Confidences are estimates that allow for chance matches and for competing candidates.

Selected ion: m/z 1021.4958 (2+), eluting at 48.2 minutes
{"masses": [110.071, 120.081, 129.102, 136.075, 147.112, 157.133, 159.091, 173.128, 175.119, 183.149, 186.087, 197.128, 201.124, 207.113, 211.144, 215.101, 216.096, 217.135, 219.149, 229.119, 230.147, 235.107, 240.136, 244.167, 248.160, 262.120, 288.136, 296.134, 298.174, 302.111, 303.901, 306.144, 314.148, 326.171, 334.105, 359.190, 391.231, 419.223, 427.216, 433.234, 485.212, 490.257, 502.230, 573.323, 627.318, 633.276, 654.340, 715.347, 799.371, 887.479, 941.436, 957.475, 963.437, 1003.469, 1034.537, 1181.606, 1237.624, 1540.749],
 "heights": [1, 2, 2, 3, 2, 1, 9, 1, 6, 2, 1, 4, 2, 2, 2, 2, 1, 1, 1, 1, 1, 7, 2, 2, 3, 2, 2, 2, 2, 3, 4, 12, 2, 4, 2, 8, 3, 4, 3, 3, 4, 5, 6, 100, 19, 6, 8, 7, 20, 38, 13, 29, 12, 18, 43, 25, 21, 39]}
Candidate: VDWTGSTNFFGSGLPVETK
Reliability: 0.90
Intensity explained: 59%; Backbone bonds with an ion: 8 of 18; Order not fixed by the main ion series: V1-D2, W3-T4, G5-N8, G11-L14, P15-E17
Ions assigned:
573.323: y5
1034.537: y10
1540.749: y15
887.479: y9
1181.606: y11
963.437: y18-NH3++
159.091: Imm-W
359.190: y3-H2O
502.230: b4
326.171: int PVE
197.128: int PV
427.216: int PVET
302.111: int DW
248.160: y2
129.102: y1-H2O
120.081: Imm-F
215.101: b2
147.112: y1
183.149: int LP-CO
211.144: int LP
262.120: int NF
201.124: int VE-CO
216.096: int TN
229.119: int VE
230.147: y2-H2O

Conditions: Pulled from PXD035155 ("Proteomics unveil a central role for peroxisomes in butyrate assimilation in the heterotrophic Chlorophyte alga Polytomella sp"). Sample source (organism): Polytomella sp. SAG 198.80. The proteins were cleaved with trypsin. For these measurements the instrument was Q Exactive HF.